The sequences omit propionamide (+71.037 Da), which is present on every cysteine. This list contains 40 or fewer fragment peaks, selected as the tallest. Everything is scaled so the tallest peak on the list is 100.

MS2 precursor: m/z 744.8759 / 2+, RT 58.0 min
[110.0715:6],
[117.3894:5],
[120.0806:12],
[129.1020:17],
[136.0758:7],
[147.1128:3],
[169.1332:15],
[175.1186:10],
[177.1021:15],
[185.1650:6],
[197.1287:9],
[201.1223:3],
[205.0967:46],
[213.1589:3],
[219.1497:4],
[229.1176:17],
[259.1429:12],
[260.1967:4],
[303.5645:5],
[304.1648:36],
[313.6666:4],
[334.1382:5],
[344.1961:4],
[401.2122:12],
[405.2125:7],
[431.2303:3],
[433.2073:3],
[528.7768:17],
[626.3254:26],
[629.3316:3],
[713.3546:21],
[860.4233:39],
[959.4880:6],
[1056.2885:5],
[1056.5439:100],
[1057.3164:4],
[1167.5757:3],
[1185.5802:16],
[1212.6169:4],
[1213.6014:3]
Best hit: GFVEPVFSPQPER
Confidence: firm, 99%
Close rivals: none
Molecular formula: C69H101N17O20; Explained intensity: 82%; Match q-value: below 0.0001; Order taken from the database: G1-F2, P9-Q10
Fragment annotation:
ion	m/z
y1	175.1186
y3	401.2122
y5	626.3254
y6	713.3546
y7	860.4233
y8	959.4880
y9	1056.5439
y9(2+)	528.7768
b2	205.0967
b3	304.1648
b4	433.2073
b6	629.3316
b11	1185.5802
b11-H2O	1167.5757
a2	177.1021
a4	405.2125
int. PV-CO	169.1332
int. PV	197.1287
int. VE-CO	201.1223
int. VE	229.1176
int. PVF	344.1961
int. PVFS	431.2303
imm F	120.0806

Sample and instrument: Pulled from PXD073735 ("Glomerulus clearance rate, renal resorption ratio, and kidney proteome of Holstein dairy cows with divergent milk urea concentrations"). The sample under study is from Bos taurus. The sample: strain: German Holstein; material: kidney cortex and medulla; medium: total mixed ration, 15% crude protein. Peptides were generated by digestion with trypsin. Spectrometer: Q Exactive HF.